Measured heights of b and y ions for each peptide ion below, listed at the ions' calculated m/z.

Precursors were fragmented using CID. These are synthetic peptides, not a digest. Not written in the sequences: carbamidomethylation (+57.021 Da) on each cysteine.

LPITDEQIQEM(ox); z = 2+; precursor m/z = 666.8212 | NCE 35
211.144	2	b2+
295.096	31	y2+
324.228	9	b3+
423.154	51	y3+
425.276	3	b4+
536.238	21	y4+
540.303	7	b5+
664.297	1	y5+
669.345	1	b6+
793.340	4	y6+
797.404	29	b7+
908.367	3	y7+
910.488	100	b8+
1009.414	16	y8+
1038.547	85	b9+
1122.498	1	y9+
1167.589	41	b10+
1219.551	1	y10+

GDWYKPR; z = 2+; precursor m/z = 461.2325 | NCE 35
173.056	1	b2+
175.119	3	y1+
272.172	25	y2+
282.169	1	y4++
359.135	12	b3+
375.208	100	y5++
400.267	30	y3+
432.722	6	y6++
522.198	5	b4+
563.330	41	y4+
650.293	1	b5+
747.346	1	b6+
749.409	6	y5+
864.436	1	y6+

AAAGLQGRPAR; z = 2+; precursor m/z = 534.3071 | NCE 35
175.119	31	y1+
214.119	5	b3+
246.156	2	y2+
271.140	15	b4+
278.669	3	y5++
342.699	10	y6++
343.209	100	y3+
384.224	22	b5+
399.241	9	y7++
427.751	19	y8++
447.251	4	b10++
463.270	46	y9++
498.789	8	y10++
499.310	20	y4+
512.283	34	b6+
556.331	16	y5+
569.304	4	b7+
684.390	12	y6+
725.405	77	b8+
797.474	2	y7+
822.458	2	b9+
854.495	3	y8+
893.495	52	b10+
925.533	4	y9+
996.570	1	y10+

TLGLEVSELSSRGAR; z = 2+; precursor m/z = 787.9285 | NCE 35
246.156	3	y2+
272.160	22	b3+
303.178	21	y3+
373.717	12	y7++
385.245	7	b4+
438.238	8	y8++
459.279	9	y4+
481.754	13	y9++
514.287	16	b5+
531.289	79	y10++
546.311	12	y5+
595.810	31	y11++
613.356	11	b6+
633.343	19	y6+
636.843	2	b12++
652.352	18	y12++
665.354	9	b13++
680.863	100	y13++
700.388	8	b7+
700.873	8	b14++
737.405	34	y14++
746.427	77	y7+
829.430	9	b8+
875.469	15	y8+
942.514	6	b9+
962.501	29	y9+
1029.546	3	b10+
1061.570	19	y10+
1116.578	6	b11+
1190.612	9	y11+
1272.679	26	b12+
1303.696	2	y12+
1329.701	6	b13+
1360.718	4	y13+
1400.738	54	b14+

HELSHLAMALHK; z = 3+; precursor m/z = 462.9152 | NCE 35
147.113	5	y1+
199.132	1	y3++
234.116	1	b4++
267.109	11	b2+
284.172	6	y2+
300.170	2	y5++
302.646	80	b5++
335.689	2	y6++
359.188	100	b6++
380.193	4	b3+
392.231	21	y7++
394.706	77	b7++
397.256	7	y3+
460.760	1	y8++
467.225	3	b4+
468.293	5	y4+
495.745	35	b9++
504.276	3	y9++
552.287	22	b10++
560.818	26	y10++
599.333	37	y5+
604.284	57	b5+
620.816	50	b11++
625.340	22	y11++
670.370	76	y6+
717.368	2	b6+
783.455	17	y7+
788.405	2	b7+
919.445	2	b8+
920.513	1	y8+
990.483	2	b9+
1103.567	12	b10+

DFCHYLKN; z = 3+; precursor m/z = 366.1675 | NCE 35
131.081	1	y2++
133.061	2	y1+
261.156	3	y2+
263.103	11	b2+
269.155	2	y4++
280.600	1	b4++
337.685	10	y5++
374.240	1	y3+
417.700	100	y6++
418.673	7	b6++
423.133	1	b3+
482.721	1	b7++
491.234	6	y7++
537.303	2	y4+
560.192	1	b4+
674.362	1	y5+
723.255	1	b5+
836.340	1	b6+

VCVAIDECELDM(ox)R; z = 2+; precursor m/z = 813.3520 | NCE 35
260.106	10	b2+
322.154	12	y2+
359.175	14	b3+
420.173	1	y6++
430.212	17	b4+
437.181	20	y3+
484.694	1	y7++
542.208	1	y8++
543.296	18	b5+
550.265	13	y4+
598.750	1	y9++
634.268	1	y10++
658.323	8	b6+
679.308	10	y5+
683.802	12	y11++
763.818	7	y12++
787.365	9	b7+
839.339	24	y6+
947.396	5	b8+
968.381	24	y7+
1076.439	10	b9+
1083.408	100	y8+
1189.523	17	b10+
1196.492	35	y9+
1267.529	41	y10+
1304.550	9	b11+
1366.598	22	y11+
1451.585	4	b12+
1526.628	1	y12+

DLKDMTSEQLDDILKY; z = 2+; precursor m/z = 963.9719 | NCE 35
310.176	12	y2+
357.213	3	b3+
423.260	8	y3+
472.240	12	b4+
504.274	1	y8++
524.734	1	b9++
536.344	13	y4+
581.276	1	b10++
603.281	11	b5+
612.311	1	y10++
651.371	25	y5+
696.303	4	b12++
704.328	12	b6+
752.845	5	b13++
766.398	16	y6+
791.360	8	b7+
809.387	7	b14++
849.916	48	y14++
873.435	6	b15++
879.482	15	y7+
906.458	100	y15++
920.403	14	b8+
1007.541	13	y8+
1048.462	12	b9+
1136.583	15	y9+
1161.546	17	b10+
1223.615	36	y10+
1276.573	39	b11+
1324.663	34	y11+
1391.599	29	b12+
1455.704	24	y12+
1504.684	27	b13+
1570.730	38	y13+
1617.768	54	b14+
1698.825	1	y14+
1745.863	1	b15+